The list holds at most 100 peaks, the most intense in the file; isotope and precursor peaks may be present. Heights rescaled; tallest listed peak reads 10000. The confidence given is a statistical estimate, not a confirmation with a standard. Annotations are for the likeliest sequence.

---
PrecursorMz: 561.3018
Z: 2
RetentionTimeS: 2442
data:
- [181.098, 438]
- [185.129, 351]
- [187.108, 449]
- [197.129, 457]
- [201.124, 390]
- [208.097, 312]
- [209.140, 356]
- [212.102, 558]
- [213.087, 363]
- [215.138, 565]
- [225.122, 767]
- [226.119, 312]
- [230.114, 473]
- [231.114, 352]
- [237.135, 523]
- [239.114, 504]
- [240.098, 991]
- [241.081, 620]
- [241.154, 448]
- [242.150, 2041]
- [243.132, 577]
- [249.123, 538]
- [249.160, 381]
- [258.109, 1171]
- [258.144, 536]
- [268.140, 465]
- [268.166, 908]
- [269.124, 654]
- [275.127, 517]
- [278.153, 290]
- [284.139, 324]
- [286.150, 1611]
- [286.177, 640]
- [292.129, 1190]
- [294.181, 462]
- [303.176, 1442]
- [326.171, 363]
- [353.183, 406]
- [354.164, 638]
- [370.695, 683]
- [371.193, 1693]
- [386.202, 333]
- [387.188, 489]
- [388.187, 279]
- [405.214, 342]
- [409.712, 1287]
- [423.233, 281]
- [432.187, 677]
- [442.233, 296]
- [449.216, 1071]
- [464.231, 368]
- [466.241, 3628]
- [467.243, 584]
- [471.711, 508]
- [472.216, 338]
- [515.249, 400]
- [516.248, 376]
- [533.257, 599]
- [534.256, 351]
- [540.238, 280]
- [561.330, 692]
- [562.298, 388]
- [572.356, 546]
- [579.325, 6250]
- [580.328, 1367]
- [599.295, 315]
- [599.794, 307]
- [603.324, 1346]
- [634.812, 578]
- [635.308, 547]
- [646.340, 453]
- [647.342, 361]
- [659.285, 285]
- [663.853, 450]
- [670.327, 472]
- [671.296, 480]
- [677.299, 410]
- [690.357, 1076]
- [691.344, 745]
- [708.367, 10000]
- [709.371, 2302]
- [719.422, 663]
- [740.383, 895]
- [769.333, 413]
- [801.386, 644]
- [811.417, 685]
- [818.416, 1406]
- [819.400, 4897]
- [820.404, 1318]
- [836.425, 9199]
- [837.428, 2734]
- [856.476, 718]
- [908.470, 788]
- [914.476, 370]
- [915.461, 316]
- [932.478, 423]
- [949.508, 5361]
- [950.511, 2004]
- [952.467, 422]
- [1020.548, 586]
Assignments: 303.176: y2 +QR, 466.241: y3 +Y, 579.325: y4 +L, 708.367: y5 +E, 836.425: y6 +Q, 949.508: y7 +L, 1020.548: y8 +A, 286.177: b3 +TAL, 286.150: y2-NH3, 449.216: y3-NH3, 690.357: y5-H2O, 691.344: y5-NH3, 818.416: y6-H2O, 819.400: y6-NH3, 409.712: y6-H2O++, 932.478: y7-NH3, 268.166: b3-H2O, 185.129: AL internal, 215.138: EL-CO internal, 225.122: EL-H2O internal, 230.114: QE-CO internal, 240.098: QE-H2O internal, 242.150: LQ internal, 243.132: EL internal, 258.109: QE internal, 292.129: YQ internal, 353.183: LQE-H2O internal, 371.193: LQE internal, 405.214: LYQ internal, 442.233: ALQE internal, 534.256: QELY internal, 467.243: y3 M+1, 580.328: y4 M+1, 709.371: y5 M+1, 820.404: y6-NH3 M+1, 837.428: y6 M+1, 950.511: y7 M+1
Best candidate: TALQELYQR (0.99)
Modifications: none; Formula: C49H80N14O16; Precursor mass error: +1.2 ppm; Intensity explained: 70%; Backbone bonds with an ion: 7 of 8; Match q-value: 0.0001; Protein: Uncharacterized protein (LMXM_03_0140, E9AJP9); Species: Leishmania mexicana; Precursor neutral mass: 1120.589 Da; Residues whose order the peaks leave open: Q8-R9

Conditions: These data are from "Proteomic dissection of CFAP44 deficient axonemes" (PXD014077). This one is from Leishmania mexicana MHOM/GT/2001/U1103. Sample details: strain: MHOM/GT/2001/U1103 Cas9 T7; material: flagellar skeletons (axonemes) of promastigotes; genotype: parental (Cas9 T7); extract: detergent- and salt-insoluble flagellar skeleton fraction. Enzymatic digestion was performed using trypsin. Fragmentation: HCD; instrument: Q Exactive.